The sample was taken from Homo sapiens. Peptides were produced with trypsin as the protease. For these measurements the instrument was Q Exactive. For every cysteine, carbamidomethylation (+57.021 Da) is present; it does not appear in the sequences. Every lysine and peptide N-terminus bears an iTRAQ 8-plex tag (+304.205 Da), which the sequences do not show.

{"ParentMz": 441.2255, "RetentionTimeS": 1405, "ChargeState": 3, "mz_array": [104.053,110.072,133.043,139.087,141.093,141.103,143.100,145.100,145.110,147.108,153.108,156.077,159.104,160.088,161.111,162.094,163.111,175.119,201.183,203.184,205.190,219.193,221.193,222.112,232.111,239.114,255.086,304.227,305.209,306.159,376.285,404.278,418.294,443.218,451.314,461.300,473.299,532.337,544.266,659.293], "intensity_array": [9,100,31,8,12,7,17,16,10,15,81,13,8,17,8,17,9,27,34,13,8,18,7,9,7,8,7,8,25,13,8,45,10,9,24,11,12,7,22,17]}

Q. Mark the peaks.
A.
175.119 → y1
306.159 → y2
443.218 → y3
222.112 → y3(2+)
544.266 → y4
659.293 → y5
404.278 → b1
376.285 → a1
104.053 → M immonium
110.072 → H immonium
133.043 → C(cam) immonium

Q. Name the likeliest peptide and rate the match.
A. VCVDTHMR
Posterior probability: 0.99

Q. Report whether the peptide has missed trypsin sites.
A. No.

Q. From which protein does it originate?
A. Fibrillin-1 (FBN1, P35555), residues 651 to 658 (other genes whose proteins hold it: 1).